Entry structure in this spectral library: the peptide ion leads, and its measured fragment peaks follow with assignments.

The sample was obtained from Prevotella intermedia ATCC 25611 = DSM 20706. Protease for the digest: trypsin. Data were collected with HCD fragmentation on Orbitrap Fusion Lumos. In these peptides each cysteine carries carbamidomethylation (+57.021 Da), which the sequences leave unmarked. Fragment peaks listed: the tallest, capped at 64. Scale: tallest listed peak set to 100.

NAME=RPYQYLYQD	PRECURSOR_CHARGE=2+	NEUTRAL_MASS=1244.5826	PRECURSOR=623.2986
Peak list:
(101.071 14) (imm(Q))
(120.081 4)
(128.082 2)
(129.102 4)
(134.045 8) (y1)
(136.075 100) (imm(Y))
(147.044 2)
(147.113 2)
(175.119 4)
(178.244 3)
(181.097 13)
(227.066 5)
(234.124 3)
(235.119 2)
(237.134 3) (b2-NH3)
(240.098 2)
(244.093 37) (y2-H2O)
(245.077 36) (y2-NH3)
(249.160 6) (internal-YL-CO)
(254.161 7) (b2)
(262.103 25) (y2)
(273.145 3) (b4(2+))
(275.103 5)
(277.155 5) (internal-YL)
(292.129 28) (internal-YQ)
(332.167 2)
(340.680 4)
(354.677 4) (b5(2+))
(373.219 9)
(391.114 2)
(408.140 12) (y3-NH3)
(411.219 5) (b6(2+))
(417.225 3) (b3)
(425.167 7) (y3)
(482.152 2)
(486.304 4)
(492.751 2) (b7(2+))
(517.289 3) (a4)
(545.284 25) (b4)
(575.286 2)
(614.306 10)
(615.348 3)
(680.352 16) (a5)
(708.347 56) (b5)
(729.433 3)
(775.426 2)
(776.411 4)
(784.477 2)
(793.435 43) (a6)
(804.407 3) (b6-NH3)
(805.418 3)
(816.470 2)
(821.431 90) (b6)
(873.485 3)
(939.479 5)
(956.499 38) (a7)
(967.478 2)
(968.474 2)
(969.497 5)
(984.493 41) (b7)
(985.496 43) (b7+i)
(988.514 7)
(1001.505 4)
(1012.499 3)
Confidence: 99%

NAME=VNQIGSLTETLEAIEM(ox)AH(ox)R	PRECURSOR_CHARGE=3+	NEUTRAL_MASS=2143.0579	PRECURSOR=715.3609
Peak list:
(110.071 10) (imm(H))
(120.081 14)
(132.077 15)
(136.075 11)
(147.113 10)
(153.139 11)
(175.119 27) (y1)
(178.239 27)
(186.124 15) (a2)
(192.279 9)
(197.092 11) (b2-NH3)
(209.093 9)
(209.129 11)
(214.119 55) (b2)
(214.154 15) (internal-QI-CO)
(226.082 19)
(231.098 16) (internal-TE)
(231.145 14)
(240.135 15)
(242.150 14) (internal-QI)
(243.109 32) (internal-NQ)
(302.432 8)
(325.151 17) (b3-NH3)
(328.173 16) (y2)
(342.178 94) (b3)
(359.193 14) (internal-GSLT)
(393.214 36)
(399.212 17) (y3)
(410.240 14)
(438.201 9)
(455.263 22) (b4)
(473.220 10)
(546.247 18) (y4)
(553.264 12)
(611.286 12) (y5-CH4SO)
(675.289 52) (y5)
(724.377 22) (y6-CH4SO)
(773.380 15) (y13(2+))
(788.371 43) (y6)
(795.409 37) (y7-CH4SO)
(813.409 23) (y15-CH4SO(2+))
(816.899 19) (y14(2+))
(836.402 18) (y15-H2O(2+))
(845.409 68) (y15(2+))
(859.410 81) (y7)
(893.446 16) (y16-NH3(2+))
(901.953 30) (y16(2+))
(921.461 16)
(924.455 29) (y8-CH4SO)
(925.470 15) (b9-NH3)
(956.970 17) (y17-H2O(2+))
(970.447 13) (y8-H2O)
(988.452 100) (y8)
(990.448 10)
(1037.538 13) (y9-CH4SO)
(1079.324 12)
(1101.539 45) (y9)
(1138.588 31) (y10-CH4SO)
(1184.551 11)
(1202.582 49) (y10)
(1331.624 33) (y11)
(1368.654 17)
(1432.683 15) (y12)
(1474.930 10)
Confidence: 90%

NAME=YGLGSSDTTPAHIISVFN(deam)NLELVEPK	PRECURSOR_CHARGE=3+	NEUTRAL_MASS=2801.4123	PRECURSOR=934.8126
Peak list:
(110.071 31) (imm(H))
(120.081 11) (imm(F))
(129.102 10) (y1-H2O)
(136.076 71) (imm(Y))
(143.118 14) (internal-GL-CO)
(147.113 10) (y1)
(171.113 18) (internal-GL)
(178.246 8)
(193.097 16) (a2)
(221.092 77) (b2)
(226.155 12) (y2-H2O)
(228.134 9) (internal-NL)
(244.166 100) (y2)
(289.155 12)
(306.156 15) (internal-PAH)
(334.176 14) (b3)
(355.198 54) (y3-H2O)
(373.209 19) (y3)
(377.146 8) (internal-FN(deam)N)
(391.198 11) (b4)
(419.240 14) (internal-PAHI)
(432.224 7)
(472.277 17) (y4)
(532.325 14) (internal-PAHII)
(580.272 10)
(585.270 11) (b12-H2O(2+))
(585.361 24) (y5)
(594.271 27) (b12(2+))
(650.812 10) (b13(2+))
(684.357 8)
(700.415 8)
(710.310 8)
(714.403 17) (y6)
(813.400 8)
(814.396 9)
(823.394 9)
(827.488 12) (y7)
(854.365 20)
(864.373 8) (b9-H2O)
(910.426 8)
(918.465 8)
(936.479 9)
(939.455 8)
(941.529 42) (y8)
(961.025 18) (y17(2+))
(967.447 31)
(1023.509 8)
(1024.503 8)
(1032.464 8) (b11-H2O)
(1050.472 11) (b11)
(1056.556 58) (y9)
(1080.531 18)
(1120.086 8)
(1149.554 8)
(1163.102 12) (y21(2+))
(1187.533 10) (b12)
(1203.624 63) (y10)
(1235.125 25) (y23(2+))
(1248.619 9)
(1302.688 18) (y11)
(1389.724 53) (y12)
(1413.701 8) (b14)
(1502.806 41) (y13)
(1615.890 14) (y14)
Confidence: 95%